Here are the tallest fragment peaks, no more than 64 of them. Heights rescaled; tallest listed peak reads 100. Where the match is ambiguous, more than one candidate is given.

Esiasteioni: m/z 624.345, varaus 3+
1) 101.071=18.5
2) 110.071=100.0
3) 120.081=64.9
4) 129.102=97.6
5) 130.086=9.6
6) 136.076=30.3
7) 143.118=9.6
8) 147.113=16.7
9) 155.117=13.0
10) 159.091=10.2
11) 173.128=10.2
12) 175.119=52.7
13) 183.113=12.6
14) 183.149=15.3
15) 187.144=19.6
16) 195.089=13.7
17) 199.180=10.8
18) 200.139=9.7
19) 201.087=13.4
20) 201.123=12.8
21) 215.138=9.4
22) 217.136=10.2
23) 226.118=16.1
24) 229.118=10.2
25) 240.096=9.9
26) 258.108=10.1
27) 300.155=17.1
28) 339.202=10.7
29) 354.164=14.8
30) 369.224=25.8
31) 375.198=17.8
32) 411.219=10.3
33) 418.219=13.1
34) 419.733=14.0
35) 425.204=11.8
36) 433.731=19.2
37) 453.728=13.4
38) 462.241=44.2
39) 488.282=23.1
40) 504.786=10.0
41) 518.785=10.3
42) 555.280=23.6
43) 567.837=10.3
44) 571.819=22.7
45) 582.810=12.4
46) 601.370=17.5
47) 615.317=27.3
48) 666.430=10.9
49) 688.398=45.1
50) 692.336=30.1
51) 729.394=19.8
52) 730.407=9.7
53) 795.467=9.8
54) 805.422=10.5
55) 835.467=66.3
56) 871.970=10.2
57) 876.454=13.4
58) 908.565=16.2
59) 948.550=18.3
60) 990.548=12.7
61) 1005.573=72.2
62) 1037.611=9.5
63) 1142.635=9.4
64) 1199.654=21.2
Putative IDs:
1. KAEVMLGHGLFSLLAER: secure, 99%
Formula: C84H139N23O23S
Monoisotopic mass: 1870.0135 Da
Bonds covered: 12 of 16
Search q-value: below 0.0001
Protein match: Lipopolysaccharide-responsive and beige-like anchor protein (LRBA, P50851)
Residues: 755-771
Species: Homo sapiens
Peak annotations:
1) 101.071=18.5 = unknown
2) 110.071=100.0 = immonium H
3) 120.081=64.9 = immonium F
4) 129.102=97.6 = unknown
5) 130.086=9.6 = unknown
6) 136.076=30.3 = unknown
7) 143.118=9.6 = unknown
8) 147.113=16.7 = unknown
9) 155.117=13.0 = unknown
10) 159.091=10.2 = unknown
11) 173.128=10.2 = int SL-CO
12) 175.119=52.7 = y1
13) 183.113=12.6 = b2-NH3
14) 183.149=15.3 = unknown
15) 187.144=19.6 = unknown
16) 195.089=13.7 = int GH
17) 199.180=10.8 = unknown
18) 200.139=9.7 = b2
19) 201.087=13.4 = int AE
20) 201.123=12.8 = int SL
21) 215.138=9.4 = unknown
22) 217.136=10.2 = unknown
23) 226.118=16.1 = unknown
24) 229.118=10.2 = int EV
25) 240.096=9.9 = unknown
26) 258.108=10.1 = unknown
27) 300.155=17.1 = int AEV
28) 339.202=10.7 = unknown
29) 354.164=14.8 = unknown
30) 369.224=25.8 = unknown
31) 375.198=17.8 = y3
32) 411.219=10.3 = b4-NH3
33) 418.219=13.1 = unknown
34) 419.733=14.0 = unknown
35) 425.204=11.8 = unknown
36) 433.731=19.2 = b8^2
37) 453.728=13.4 = b9-NH3^2
38) 462.241=44.2 = b9^2
39) 488.282=23.1 = y4
40) 504.786=10.0 = unknown
41) 518.785=10.3 = b10^2
42) 555.280=23.6 = unknown
43) 567.837=10.3 = unknown
44) 571.819=22.7 = y10^2
45) 582.810=12.4 = unknown
46) 601.370=17.5 = y5
47) 615.317=27.3 = unknown
48) 666.430=10.9 = unknown
49) 688.398=45.1 = y6
50) 692.336=30.1 = unknown
51) 729.394=19.8 = b7
52) 730.407=9.7 = unknown
53) 795.467=9.8 = unknown
54) 805.422=10.5 = unknown
55) 835.467=66.3 = y7
56) 871.970=10.2 = y16^2
57) 876.454=13.4 = unknown
58) 908.565=16.2 = unknown
59) 948.550=18.3 = y8
60) 990.548=12.7 = unknown
61) 1005.573=72.2 = y9
62) 1037.611=9.5 = unknown
63) 1142.635=9.4 = y10
64) 1199.654=21.2 = y11

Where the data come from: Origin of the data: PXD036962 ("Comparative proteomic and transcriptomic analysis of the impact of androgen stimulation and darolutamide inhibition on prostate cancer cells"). The biological material was derived from Homo sapiens. Sample details: strain: VCaP; material: prostate cancer cell line. Proteins were cut into peptides with trypsin. Mass spectrometer: Q Exactive Plus. Fragmentation method: HCD.